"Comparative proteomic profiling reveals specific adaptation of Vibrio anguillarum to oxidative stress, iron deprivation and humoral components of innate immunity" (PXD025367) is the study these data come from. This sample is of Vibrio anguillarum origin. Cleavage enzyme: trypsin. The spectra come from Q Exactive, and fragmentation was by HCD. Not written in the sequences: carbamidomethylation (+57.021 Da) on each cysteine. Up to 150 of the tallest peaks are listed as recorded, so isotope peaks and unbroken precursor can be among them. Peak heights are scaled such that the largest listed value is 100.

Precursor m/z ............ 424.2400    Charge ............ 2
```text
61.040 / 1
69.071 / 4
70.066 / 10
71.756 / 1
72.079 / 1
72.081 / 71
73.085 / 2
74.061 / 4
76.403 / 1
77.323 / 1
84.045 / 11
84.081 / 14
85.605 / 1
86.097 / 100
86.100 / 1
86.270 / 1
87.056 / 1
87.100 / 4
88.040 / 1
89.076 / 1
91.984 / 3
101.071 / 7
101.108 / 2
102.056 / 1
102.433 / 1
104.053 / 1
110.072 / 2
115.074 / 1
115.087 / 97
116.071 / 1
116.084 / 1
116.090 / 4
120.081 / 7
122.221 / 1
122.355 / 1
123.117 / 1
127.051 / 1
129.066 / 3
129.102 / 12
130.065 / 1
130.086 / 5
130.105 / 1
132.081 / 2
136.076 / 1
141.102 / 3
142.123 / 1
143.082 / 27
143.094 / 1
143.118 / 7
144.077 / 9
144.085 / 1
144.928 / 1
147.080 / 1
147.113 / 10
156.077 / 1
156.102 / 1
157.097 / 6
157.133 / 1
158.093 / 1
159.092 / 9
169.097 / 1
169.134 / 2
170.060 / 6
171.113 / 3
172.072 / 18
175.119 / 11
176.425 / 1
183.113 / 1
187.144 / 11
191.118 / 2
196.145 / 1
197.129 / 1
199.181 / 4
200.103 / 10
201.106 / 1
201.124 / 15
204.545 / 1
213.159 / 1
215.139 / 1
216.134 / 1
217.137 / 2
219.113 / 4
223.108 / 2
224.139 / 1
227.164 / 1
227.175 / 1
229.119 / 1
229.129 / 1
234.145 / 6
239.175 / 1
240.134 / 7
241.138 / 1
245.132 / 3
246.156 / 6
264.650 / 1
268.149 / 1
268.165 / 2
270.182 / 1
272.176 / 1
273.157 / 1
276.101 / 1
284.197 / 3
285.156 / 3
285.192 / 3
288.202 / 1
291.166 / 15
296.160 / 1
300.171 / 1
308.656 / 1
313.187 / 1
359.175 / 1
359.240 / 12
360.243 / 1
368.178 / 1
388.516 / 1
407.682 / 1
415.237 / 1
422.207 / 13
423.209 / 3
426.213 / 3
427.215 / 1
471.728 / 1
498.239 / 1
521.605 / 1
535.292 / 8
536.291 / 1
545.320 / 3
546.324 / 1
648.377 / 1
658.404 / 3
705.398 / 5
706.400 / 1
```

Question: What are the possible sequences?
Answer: [+43.0058]-VGIIMGSK, probability 90%

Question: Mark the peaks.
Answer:
immonium V: 72.08
immonium V isotope: 73.09
immonium K-NH3: 84.08
immonium L/I: 86.10
immonium K: 101.11
immonium M: 104.05
a1: 115.09
a1 isotope: 116.09
y1-H2O: 129.10
y1-NH3: 130.09
y1-H2O isotope: 130.11
b1: 143.08
GI-CO internal: 143.12
y1: 147.11
GI internal: 171.11
II-CO internal: 199.18
b2: 200.10
b2 isotope: 201.11
y2-H2O: 216.13
IM-CO internal: 217.14
II internal: 227.18
y2: 234.15
IM internal: 245.13
y5++: 268.15
y3-H2O: 273.16
MGS internal: 276.10
GII internal: 284.20
a3: 285.19
y3: 291.17
b3: 313.19
precursor-H2O++: 415.24
y4: 422.21
y4 isotope: 423.21
y5: 535.29
y5 isotope: 536.29
y6: 648.38
y7: 705.40
y7 isotope: 706.40

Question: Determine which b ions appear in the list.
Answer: b1, b2 and b3.

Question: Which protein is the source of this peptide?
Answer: N5-carboxyaminoimidazole ribonucleotide mutase (purE, A0A1Q1LCW8), residues 3 to 10.

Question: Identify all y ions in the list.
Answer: y1, y2, y3, y4, y5, y6 and y7.

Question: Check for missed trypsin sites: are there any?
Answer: None present.